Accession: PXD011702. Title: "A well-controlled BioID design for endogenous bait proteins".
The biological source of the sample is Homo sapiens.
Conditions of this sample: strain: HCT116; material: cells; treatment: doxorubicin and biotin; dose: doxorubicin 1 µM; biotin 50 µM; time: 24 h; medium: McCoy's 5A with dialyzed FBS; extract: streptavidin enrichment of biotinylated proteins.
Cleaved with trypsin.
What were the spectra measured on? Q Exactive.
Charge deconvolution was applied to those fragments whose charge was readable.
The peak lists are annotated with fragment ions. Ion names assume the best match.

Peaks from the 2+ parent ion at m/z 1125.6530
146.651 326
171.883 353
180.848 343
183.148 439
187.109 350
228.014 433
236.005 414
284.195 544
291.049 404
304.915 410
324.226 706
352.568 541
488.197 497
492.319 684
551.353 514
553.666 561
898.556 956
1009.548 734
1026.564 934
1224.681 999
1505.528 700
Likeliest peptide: no reliable match
Neutral mass: 2249.291 Da